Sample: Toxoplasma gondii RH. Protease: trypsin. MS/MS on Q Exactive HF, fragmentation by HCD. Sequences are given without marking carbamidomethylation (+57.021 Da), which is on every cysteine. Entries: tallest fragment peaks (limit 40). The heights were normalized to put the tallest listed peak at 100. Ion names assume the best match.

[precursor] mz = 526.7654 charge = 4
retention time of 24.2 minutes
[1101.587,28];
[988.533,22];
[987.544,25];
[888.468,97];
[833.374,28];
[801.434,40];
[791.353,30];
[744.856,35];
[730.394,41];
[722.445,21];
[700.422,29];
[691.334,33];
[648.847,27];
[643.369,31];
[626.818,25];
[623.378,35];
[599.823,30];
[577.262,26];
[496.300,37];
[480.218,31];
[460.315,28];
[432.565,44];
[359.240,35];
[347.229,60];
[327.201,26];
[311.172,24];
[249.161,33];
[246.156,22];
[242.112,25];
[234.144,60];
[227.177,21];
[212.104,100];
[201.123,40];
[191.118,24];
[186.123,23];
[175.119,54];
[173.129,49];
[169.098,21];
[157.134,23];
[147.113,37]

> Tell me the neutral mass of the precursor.
First m/z − 1.00728, then × 4: 2103.032 Da.

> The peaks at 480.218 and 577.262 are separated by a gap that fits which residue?
Difference 97.044, in line with proline (P) (residue mass 97.053).

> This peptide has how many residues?
It contains 20 residues.

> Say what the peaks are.
y1 +R (175.119), y3 +AL (359.240), y4 +H (496.300), y5 +F (643.369), y6 +S (730.394), y7 +A (801.434), y8 +S (888.468), y9 +V (987.544), y10 +N (1101.587), y11++ +P (599.823), y12+++ +P (432.565), b4++ (212.104), b5 +G (480.218), b6 +P (577.262), b8-H2O (791.353), int PNV (311.172)

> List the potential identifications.
#1 VDAHGPMTPPNVSASFHALR 99%

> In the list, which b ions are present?
b4, b5 and b6.